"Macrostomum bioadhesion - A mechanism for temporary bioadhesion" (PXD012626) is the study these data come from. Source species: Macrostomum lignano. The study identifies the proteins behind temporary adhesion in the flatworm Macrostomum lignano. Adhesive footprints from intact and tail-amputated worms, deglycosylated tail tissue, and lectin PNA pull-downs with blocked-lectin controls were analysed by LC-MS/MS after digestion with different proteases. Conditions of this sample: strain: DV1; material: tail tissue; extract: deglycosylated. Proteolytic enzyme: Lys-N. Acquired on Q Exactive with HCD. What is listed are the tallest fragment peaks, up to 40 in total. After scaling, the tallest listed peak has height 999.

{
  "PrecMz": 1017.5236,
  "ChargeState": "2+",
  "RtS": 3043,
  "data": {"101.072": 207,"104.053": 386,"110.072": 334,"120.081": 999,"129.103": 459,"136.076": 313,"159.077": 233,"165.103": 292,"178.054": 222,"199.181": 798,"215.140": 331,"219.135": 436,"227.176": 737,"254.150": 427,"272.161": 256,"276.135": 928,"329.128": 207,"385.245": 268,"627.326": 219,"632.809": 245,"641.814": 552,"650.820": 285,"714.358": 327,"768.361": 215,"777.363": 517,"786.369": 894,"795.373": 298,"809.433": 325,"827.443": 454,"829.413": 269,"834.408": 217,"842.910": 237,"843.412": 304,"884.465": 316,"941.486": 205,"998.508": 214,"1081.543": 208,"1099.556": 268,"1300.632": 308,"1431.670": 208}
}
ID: FQLTHSLGGGTGSGMGTLLIS
Probability correct: 99%
Modifications: none
Formula: C88H144N24O29S
Explained intensity: 80%
Bonds covered: 12 of 20
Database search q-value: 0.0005
Neutral mass: 2033.033 Da
Peptide ends: one end was not made by the enzyme
Order taken from the database: F1-Q2, L3-H5, G12-G14, G16-T17, I20-S21
Explained peaks:
immonium Q: 101.072
immonium M: 104.053
immonium H: 110.072
immonium F: 120.081
GT internal: 159.077
LL-CO internal: 199.181
LT internal: 215.140
y2: 219.135
LL internal: 227.176
GTL-H2O internal: 254.150
GTL internal: 272.161
b2: 276.135
GTLL internal: 385.245
b5: 627.326
b14-H2O 2+: 641.814
b14 2+: 650.820
b6: 714.358
b17-H2O 2+: 786.369
b17 2+: 795.373
b7-H2O: 809.433
b7: 827.443
b18-H2O 2+: 842.910
b18-H2O 2+ 13C: 843.412
b8: 884.465
b9: 941.486
b10: 998.508
b11-H2O: 1081.543
b11: 1099.556
b14: 1300.632
b15: 1431.670